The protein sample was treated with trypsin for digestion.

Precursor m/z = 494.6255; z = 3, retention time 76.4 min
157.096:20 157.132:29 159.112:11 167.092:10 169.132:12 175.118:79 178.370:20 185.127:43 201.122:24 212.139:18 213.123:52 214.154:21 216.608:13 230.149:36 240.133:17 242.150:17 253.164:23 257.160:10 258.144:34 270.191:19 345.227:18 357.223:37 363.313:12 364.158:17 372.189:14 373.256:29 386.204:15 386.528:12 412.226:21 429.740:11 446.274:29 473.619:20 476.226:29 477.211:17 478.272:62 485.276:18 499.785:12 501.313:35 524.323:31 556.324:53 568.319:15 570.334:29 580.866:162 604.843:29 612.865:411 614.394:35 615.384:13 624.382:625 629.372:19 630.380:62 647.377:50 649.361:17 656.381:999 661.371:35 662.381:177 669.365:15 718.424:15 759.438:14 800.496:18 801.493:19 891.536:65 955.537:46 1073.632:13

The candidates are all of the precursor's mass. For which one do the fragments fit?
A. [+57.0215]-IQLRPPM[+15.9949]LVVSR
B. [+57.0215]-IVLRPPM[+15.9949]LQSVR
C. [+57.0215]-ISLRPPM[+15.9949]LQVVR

Option C: [+57.0215]-ISLRPPM[+15.9949]LQVVR. How many b and y ions match? 2 for A, 4 for B and 12 for C.

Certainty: probable, 85%
Labelled peaks: {"y1": 175.12, "internal SL": 201.12, "internal LQ-CO": 214.15, "a2": 230.15, "b2-H2O": 240.13, "internal LQ": 242.15, "y2-NH3": 257.16, "b2": 258.14, "internal LR": 270.19, "internal SLR": 357.22, "y3": 373.26, "y8-CH4SO^2": 446.27, "y8^2": 478.27, "y4": 501.31, "y9-CH4SO^2": 524.32, "y9^2": 556.32, "y10-CH4SO^2": 580.87, "b10^2": 604.84, "y10^2": 612.87, "y5": 614.39, "b5": 624.38, "y11-H2O^2": 647.38, "y11^2": 656.38, "y8-CH4SO": 891.54, "y8": 955.54}